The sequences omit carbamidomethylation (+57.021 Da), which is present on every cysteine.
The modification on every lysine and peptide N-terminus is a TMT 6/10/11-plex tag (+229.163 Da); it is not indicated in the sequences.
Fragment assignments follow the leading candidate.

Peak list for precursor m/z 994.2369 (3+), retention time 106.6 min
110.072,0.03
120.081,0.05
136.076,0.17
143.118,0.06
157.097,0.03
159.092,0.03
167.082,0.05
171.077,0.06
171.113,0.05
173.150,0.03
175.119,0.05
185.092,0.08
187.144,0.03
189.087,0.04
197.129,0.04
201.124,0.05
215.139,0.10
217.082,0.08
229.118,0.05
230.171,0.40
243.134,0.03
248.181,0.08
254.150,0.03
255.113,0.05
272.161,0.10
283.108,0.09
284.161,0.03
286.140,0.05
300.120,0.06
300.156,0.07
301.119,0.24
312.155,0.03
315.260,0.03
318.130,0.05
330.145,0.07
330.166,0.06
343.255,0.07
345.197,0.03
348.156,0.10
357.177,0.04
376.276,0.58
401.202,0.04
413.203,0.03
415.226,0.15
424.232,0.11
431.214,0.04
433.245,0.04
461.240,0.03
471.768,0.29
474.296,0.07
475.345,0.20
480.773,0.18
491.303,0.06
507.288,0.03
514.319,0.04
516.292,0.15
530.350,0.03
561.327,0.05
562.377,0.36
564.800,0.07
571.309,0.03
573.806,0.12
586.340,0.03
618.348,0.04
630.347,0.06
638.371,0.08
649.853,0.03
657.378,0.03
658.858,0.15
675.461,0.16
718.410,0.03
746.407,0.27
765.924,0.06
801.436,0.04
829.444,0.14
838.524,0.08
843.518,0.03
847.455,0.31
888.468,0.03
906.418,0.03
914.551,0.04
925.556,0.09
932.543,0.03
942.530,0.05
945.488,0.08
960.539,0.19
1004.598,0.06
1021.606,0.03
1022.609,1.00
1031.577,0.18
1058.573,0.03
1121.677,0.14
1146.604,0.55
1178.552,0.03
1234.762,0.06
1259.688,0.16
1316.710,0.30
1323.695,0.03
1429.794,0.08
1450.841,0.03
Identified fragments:
y1 +K	376.276
y2 +V	475.345
y3 +S	562.377
y4 +L	675.461
y5 +Y	838.524
y6 +S	925.556
y7 +P	1022.609
y8 +V	1121.677
y9 +L	1234.762
y11 +SE	1450.841
b1 +L	343.255
b2 +M	474.296
b3 +S	561.327
b4 +G	618.348
b5 +Q	746.407
b6 +T	847.455
b7 +L	960.539
b8 +A	1031.577
b9 +D	1146.604
b10 +L	1259.688
b11 +G	1316.710
b12 +I	1429.794
y7-H2O	1004.598
b6-H2O	829.444
b7-H2O	942.530
a1	315.260
a5	718.410
a7	932.543
internal LG-CO	143.118
internal PS-CO	157.097
internal PS-H2O	167.082
internal TS-H2O	171.077
internal LG	171.113
internal PS	185.092
internal TL-CO	187.144
internal TS	189.087
internal VP	197.129
internal LS	201.124
internal TL	215.139
internal SE	217.082
internal DL	229.118
internal EL	243.134
internal GIT-H2O	254.150
internal GIT	272.161
internal VPS	284.161
internal DLG	286.140
internal TSE-H2O	300.120
internal LAD	300.156
internal SEL-H2O	312.155
internal TSE	318.130
internal PSY-H2O	330.145
internal SEL	330.166
internal PSY	348.156
internal ADLG	357.177
internal TLAD	401.202
internal ITSE	431.214
internal PSYL	461.240
imm(Y)	136.076
whole tag	230.171
Top candidate: LMSGQTLADLGITSELVPSYLSVK
Estimated confidence: 90%
PTMs: only the fixed ones | Calculated monoisotopic mass: 2979.6608 Da | Precursor error: +9.4 ppm | Matched intensity: 73% | Bond coverage: 22 of 23 | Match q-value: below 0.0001 | Protein: Carbamoyl phosphate synthase large chain (carB, Q31QC6) | Protein positions: 891-914 | Species: Synechococcus elongatus

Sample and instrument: Sample source (organism): Synechococcus elongatus PCC 7942 = FACHB-805. Sample conditions: strain: PCC 7942; method: TMT labelling, nanoLC-MS/MS Q Exactive HF-X, HCD DDA; mixed conditions: uninduced, 2 h induced, 4 h induced degron system (3 replicates each). The digestion used trypsin.